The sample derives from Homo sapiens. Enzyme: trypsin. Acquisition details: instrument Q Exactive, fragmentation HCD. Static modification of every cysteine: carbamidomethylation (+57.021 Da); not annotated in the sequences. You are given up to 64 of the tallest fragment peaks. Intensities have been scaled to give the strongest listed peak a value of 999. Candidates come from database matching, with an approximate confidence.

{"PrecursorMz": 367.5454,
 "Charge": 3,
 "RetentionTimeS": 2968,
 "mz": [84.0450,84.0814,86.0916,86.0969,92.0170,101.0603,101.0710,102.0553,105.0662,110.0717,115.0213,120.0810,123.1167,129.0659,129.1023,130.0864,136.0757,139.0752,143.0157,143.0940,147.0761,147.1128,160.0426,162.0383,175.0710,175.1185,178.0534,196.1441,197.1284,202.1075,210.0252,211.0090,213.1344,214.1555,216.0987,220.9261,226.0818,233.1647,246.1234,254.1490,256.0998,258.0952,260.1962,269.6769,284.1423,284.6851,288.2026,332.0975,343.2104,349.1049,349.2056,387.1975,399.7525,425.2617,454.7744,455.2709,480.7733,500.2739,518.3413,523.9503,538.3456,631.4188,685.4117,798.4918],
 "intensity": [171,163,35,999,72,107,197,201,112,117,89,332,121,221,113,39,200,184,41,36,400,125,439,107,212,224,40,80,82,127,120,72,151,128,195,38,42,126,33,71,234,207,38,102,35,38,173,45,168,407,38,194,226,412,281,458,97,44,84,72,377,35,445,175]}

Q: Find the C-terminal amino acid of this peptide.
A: Arginine, i.e. R.

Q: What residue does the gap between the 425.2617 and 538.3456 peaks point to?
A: The separation is 113.0839, consistent with leucine or isoleucine (L/I) at residue mass 113.0841.

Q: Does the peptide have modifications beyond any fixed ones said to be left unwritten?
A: No.

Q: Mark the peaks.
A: 175.12 = y1; 288.20 = y2; 425.26 = y3; 213.13 = y3^2; 538.35 = y4; 269.68 = y4^2; 685.41 = y5; 343.21 = y5^2; 798.49 = y6; 399.75 = y6^2; 175.07 = b2; 455.27 = y7-NH3^2; 147.08 = a2; 216.10 = int SQ; 84.05 = Q-NH3 immonium; 86.10 = L/I immonium; 101.07 = Q immonium; 110.07 = H immonium; 120.08 = F immonium

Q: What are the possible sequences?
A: SSQLFLHLR, 0.99

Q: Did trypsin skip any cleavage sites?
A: No, none.

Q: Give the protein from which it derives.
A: Zinc finger protein 829 (ZNF829, Q3KNS6), residues 280 to 288.

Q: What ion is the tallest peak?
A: m/z 86.0969: L/I immonium, the immonium ion of leucine or isoleucine.

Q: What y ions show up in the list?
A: y1, y2, y3, y4, y5 and y6.